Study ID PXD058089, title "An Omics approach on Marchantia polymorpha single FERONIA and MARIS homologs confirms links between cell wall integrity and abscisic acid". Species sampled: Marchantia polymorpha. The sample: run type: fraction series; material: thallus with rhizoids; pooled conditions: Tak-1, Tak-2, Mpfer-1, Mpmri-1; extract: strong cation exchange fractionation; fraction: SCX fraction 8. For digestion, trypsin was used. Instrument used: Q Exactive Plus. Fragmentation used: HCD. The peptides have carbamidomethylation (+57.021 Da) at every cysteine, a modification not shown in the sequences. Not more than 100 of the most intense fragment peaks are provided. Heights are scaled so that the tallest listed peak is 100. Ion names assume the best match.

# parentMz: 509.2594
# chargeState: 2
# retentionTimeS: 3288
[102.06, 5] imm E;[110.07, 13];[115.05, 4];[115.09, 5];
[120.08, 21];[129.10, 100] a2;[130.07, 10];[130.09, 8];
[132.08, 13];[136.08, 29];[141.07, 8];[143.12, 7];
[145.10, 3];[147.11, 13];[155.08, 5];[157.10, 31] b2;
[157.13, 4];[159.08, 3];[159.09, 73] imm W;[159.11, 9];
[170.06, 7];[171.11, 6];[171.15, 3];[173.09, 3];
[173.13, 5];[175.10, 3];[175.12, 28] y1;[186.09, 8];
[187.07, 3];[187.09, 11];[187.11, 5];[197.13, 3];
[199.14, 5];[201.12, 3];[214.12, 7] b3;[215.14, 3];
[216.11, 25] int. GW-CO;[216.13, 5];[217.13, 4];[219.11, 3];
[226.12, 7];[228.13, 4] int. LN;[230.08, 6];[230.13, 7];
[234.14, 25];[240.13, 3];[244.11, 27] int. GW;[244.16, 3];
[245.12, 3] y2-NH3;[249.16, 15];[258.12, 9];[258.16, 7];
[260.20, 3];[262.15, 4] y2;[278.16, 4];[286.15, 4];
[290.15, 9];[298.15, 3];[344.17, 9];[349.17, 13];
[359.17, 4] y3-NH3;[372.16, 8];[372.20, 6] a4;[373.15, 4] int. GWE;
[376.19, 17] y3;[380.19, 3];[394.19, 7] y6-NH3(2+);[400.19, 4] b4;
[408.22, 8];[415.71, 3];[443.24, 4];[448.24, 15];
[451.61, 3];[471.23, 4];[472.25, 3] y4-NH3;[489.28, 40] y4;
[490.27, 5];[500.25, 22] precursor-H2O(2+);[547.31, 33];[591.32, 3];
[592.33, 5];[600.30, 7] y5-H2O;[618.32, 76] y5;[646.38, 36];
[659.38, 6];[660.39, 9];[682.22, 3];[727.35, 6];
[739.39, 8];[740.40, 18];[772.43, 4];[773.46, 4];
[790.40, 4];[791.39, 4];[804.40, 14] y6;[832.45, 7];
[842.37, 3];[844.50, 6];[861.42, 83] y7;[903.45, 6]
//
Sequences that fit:
#1 GVGWELNSR (almost certain)
Molecular formula: C44H68N14O14
Theoretical neutral mass: 1016.5039 Da
Cleavages seen: 7 of 8
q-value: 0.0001
Protein: Ubiquitin-like modifier-activating enzyme ATG7 (MARPO_0015s0071, A0A2R6XGP5)
Location: 329-337
Protein's organism: Marchantia polymorpha
Order not fixed by the main ion series: G1-V2